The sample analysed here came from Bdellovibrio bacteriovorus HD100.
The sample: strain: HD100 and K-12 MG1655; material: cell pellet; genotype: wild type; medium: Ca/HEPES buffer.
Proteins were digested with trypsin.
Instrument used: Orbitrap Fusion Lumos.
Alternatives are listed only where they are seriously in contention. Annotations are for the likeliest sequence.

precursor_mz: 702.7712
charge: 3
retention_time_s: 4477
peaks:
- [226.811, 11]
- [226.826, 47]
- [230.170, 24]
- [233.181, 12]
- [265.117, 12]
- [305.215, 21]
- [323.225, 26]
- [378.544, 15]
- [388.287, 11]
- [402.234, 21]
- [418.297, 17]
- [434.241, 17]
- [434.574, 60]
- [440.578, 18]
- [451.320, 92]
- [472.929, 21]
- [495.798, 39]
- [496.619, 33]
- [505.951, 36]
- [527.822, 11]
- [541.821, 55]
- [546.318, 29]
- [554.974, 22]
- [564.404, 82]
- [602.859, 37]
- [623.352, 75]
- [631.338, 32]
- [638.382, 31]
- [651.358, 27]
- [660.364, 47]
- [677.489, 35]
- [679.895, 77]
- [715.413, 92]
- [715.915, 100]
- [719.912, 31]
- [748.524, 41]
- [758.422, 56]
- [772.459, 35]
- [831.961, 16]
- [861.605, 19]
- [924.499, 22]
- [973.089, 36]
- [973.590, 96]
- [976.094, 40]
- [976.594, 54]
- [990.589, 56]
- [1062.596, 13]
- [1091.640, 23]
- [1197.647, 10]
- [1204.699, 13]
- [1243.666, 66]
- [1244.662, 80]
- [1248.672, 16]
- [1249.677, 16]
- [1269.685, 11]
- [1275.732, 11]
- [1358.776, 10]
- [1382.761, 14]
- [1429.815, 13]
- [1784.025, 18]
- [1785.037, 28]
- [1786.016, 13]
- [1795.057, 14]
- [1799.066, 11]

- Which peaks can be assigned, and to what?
  305.215: tag ion, 451.320: y1, 541.821: b4^2, 564.404: y2, 623.352: b5^2, 677.489: y3, 679.895: b6^2, 715.413: b7^2, 715.915: b7^2 13C, 748.524: y4, 861.605: y5, 1358.776: b6, 1429.815: b7

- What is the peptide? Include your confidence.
  [TMTpro]-K[TMTpro]SEEYLAILK[TMTpro]
Conf.: very high

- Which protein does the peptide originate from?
  Putative disulphide-isomerase (Bd1341, Q6MNB8), residues 315 to 324.

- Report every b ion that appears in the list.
  b4, b5, b6 and b7.

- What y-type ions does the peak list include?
  y1, y2, y3, y4 and y5.